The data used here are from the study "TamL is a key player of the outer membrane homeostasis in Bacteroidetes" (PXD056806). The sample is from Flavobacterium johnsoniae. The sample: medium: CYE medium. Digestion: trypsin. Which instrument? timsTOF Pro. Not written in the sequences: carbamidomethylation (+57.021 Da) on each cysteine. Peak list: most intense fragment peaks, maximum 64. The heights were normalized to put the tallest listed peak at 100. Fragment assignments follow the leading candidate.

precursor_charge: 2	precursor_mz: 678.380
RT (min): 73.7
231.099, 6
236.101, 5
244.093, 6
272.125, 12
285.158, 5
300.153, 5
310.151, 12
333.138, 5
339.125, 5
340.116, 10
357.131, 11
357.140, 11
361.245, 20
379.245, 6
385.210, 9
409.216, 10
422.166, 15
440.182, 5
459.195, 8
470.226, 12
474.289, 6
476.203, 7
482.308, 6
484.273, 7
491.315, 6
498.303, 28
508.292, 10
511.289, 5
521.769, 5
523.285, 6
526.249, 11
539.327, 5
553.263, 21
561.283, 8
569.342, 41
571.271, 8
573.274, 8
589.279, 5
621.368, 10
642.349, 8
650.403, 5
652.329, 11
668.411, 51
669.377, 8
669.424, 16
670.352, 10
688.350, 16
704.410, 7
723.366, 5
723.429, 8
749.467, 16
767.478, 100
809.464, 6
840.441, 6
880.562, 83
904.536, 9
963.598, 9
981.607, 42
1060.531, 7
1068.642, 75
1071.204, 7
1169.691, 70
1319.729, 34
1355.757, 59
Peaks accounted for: 361.25 (y3), 498.30 (y4), 569.34 (y5), 668.41 (y6), 767.48 (y7), 880.56 (y8), 981.61 (y9), 491.32 (y9++), 1068.64 (y10), 1169.69 (y11), 476.20 (b5), 589.28 (b6), 688.35 (b7), 650.40 (y6-H2O), 749.47 (y7-H2O), 963.60 (y9-H2O), 482.31 (y9-H2O++), 357.14 (b4-H2O), 571.27 (b6-H2O), 840.44 (b9-H2O), 669.38 (precursor-H2O++), 1355.76 (precursor), 231.10 (internal ET), 310.15 (internal AHT)
Proposed sequence: GETSTLVVAHTLK - almost certain
Molecular formula: C59H102N16O20; Calculated monoisotopic mass: 1354.7456 Da; Explained intensity: 66%; Bond coverage: 9 of 12; Organism: Flavobacterium johnsoniae; Measured neutral mass: 1354.745 Da; Order not shown by the fragments: G1-E2, T11-K13